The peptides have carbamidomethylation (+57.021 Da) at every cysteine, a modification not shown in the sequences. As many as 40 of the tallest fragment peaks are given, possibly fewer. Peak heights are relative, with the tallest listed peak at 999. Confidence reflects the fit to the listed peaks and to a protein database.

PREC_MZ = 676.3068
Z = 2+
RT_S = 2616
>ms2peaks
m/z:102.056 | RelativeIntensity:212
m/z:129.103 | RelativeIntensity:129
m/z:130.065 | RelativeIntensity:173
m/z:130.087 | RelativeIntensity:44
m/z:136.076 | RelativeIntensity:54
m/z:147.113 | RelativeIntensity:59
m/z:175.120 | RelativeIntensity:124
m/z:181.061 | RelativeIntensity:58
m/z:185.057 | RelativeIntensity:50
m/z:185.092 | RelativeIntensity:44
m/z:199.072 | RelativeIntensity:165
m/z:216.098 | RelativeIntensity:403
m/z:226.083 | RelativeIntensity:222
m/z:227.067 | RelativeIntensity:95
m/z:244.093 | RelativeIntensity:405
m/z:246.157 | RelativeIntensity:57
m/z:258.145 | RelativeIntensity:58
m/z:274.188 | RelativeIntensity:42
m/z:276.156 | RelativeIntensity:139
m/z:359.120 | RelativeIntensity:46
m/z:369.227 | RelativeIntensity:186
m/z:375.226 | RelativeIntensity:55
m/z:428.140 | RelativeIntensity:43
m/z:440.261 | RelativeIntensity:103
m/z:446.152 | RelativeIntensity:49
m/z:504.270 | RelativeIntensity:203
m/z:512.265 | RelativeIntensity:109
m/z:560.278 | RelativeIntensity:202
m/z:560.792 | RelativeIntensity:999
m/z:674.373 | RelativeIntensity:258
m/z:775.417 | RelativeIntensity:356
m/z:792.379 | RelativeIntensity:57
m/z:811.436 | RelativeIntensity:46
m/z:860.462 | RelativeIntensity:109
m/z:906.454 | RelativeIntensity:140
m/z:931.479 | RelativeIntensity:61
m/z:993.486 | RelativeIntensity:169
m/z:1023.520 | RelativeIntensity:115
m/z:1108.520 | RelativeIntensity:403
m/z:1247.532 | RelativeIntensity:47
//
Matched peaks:
- y1, 147.113
- y2, 276.156
- y3, 375.226
- y4, 504.270
- y6, 674.373
- y7, 775.417
- y8, 906.454
- y9, 993.486
- y10, 1108.520
- b2, 244.093
- b3, 359.120
- b4, 446.152
- y1-H2O, 129.103
- y1-NH3, 130.087
- y2-H2O, 258.145
- b2-H2O, 226.083
- b2-NH3, 227.067
- b4-H2O, 428.140
- a2, 216.098
- E immonium, 102.056
Rank 1: NEDSMTGIEVEK, probability 99%
PTMs: none; Chemical formula: C54H90N14O24S; Mass error: +1.3 ppm; Share of listed intensity explained: 55%; Protein: Methylcytosine dioxygenase TET1 (TET1, Q8NFU7); Organism: Homo sapiens; Residues whose order the peaks leave open: N1-E2, G7-I8

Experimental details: Biological source: Homo sapiens. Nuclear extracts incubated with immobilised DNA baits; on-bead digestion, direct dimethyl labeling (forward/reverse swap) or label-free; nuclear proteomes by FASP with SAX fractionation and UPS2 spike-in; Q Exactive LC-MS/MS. Recorded for this sample: treatment: SP1 motif DNA; method: label-free; reduction/alkylation: TCEP and MMTS. Protease for the digest: trypsin. Peptides were fragmented with HCD.